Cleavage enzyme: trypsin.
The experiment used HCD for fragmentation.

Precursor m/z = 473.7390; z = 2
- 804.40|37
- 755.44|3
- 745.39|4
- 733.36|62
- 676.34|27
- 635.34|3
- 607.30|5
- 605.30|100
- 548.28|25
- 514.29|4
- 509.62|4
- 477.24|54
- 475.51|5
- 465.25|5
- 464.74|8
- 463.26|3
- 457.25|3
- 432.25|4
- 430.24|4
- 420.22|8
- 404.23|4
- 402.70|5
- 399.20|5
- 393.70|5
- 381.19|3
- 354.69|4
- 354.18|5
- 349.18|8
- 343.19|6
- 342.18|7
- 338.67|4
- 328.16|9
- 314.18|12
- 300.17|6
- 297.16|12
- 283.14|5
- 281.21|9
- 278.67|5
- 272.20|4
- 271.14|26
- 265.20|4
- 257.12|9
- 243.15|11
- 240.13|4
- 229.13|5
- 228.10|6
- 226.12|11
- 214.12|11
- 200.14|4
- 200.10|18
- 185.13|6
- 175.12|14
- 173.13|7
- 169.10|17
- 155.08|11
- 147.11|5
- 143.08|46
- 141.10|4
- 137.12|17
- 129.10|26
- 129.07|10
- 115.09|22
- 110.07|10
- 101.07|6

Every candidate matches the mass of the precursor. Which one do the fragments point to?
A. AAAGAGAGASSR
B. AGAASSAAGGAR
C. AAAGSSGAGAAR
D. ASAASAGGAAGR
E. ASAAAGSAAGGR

A fits best.

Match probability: 99%
Interpreted peaks:
AG-28 internal	101.07
a2	115.09
AG internal	129.07
b2	143.08
y1	175.12
AAG internal	200.10
b3	214.12
a4	243.15
AGAG internal	257.12
b4	271.14
a5	314.18
y8^2	338.67
b5	342.18
y3	349.18
b6-18	381.19
y10-18^2	393.70
b6	399.20
y10^2	402.70
y4	420.22
y5	477.24
y6	548.28
y7	605.30
y8	676.34
y9	733.36
y10	804.40